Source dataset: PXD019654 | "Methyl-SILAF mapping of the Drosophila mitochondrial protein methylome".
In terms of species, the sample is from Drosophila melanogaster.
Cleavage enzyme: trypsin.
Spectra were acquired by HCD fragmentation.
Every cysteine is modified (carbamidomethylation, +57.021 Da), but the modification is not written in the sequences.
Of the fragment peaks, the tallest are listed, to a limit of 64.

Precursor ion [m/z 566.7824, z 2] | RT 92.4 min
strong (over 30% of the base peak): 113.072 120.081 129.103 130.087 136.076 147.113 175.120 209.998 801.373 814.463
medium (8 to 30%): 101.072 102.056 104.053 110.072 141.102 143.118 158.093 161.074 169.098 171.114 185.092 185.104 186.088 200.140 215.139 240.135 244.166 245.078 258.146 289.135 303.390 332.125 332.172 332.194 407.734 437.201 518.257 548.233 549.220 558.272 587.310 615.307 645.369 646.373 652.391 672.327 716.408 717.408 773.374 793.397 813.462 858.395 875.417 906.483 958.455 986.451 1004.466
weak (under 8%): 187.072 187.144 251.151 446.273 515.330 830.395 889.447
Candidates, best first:
1. (+27.99)-RFPWGEGQK, leaning
Observed mass: 1131.550 Da
Identified fragments: 147.11 [y1], 332.19 [y3], 518.26 [y5], 185.10 [b1], 332.17 [b2], 615.31 [b4], 672.33 [b5], 801.37 [b6], 858.40 [b7], 986.45 [b8], 129.10 [y1-H2O], 130.09 [y1-NH3], 258.15 [y2-NH3], 587.31 [a4], 773.37 [a6], 830.40 [a7], 958.46 [a8], 558.27 [parent-NH3^2+], 101.07 [Imm-Q], 102.06 [Imm-E], 120.08 [Imm-F]